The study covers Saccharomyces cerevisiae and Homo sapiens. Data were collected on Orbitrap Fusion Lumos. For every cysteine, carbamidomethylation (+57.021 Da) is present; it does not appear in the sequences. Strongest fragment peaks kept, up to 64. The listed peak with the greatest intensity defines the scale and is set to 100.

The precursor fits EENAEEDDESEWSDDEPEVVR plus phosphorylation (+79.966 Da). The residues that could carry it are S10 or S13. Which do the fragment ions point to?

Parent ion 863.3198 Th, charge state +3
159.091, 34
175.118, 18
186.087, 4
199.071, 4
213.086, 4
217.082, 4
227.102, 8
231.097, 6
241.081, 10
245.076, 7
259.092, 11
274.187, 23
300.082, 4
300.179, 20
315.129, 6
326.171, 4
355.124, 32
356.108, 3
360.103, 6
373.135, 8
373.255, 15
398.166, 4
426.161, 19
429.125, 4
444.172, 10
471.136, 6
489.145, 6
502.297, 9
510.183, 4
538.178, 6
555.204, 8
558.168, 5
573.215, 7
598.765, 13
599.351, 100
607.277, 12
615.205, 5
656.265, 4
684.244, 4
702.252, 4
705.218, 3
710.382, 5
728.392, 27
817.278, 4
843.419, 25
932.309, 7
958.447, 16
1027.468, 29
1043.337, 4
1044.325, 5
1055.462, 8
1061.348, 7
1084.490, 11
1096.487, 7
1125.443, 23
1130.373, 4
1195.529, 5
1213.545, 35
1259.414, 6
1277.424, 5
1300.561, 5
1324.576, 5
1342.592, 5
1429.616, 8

Modified at S13: EENAEEDDESEWS[+79.9663]DDEPEVVR. The fragment evidence, y10(2+) at 656.265, y9 at 1125.443 and b11 at 1277.424, agrees with S13 but not with S10.

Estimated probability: 99%
Annotated peaks:
175.118  y1
274.187  y2
373.255  y3
502.297  y4
599.351  y5
300.179  y5(2+)
728.392  y6
843.419  y7
958.447  y8
1125.443  y9
656.265  y10(2+)
259.092  b2
373.135  b3
444.172  b4
573.215  b5
702.252  b6
817.278  b7
932.309  b8
1061.348  b9
1277.424  b11
710.382  y6-H2O
1027.468  y9-H3PO4
1213.545  y10-H3PO4
607.277  y10-H3PO4(2+)
1342.592  y11-H3PO4
1429.616  y12-H3PO4
241.081  b2-H2O
355.124  b3-H2O
356.108  b3-NH3
426.161  b4-H2O
555.204  b5-H2O
684.244  b6-H2O
1043.337  b9-H2O
1044.325  b9-NH3
1130.373  b10-H2O
1259.414  b11-H2O
231.097  a2
186.087  internal NA
199.071  internal ES-H2O
217.082  internal ES
227.102  internal EP
245.076  internal ED
315.129  internal ENA
326.171  internal PEV
360.103  internal EDD
489.145  internal EEDD
159.091  immonium W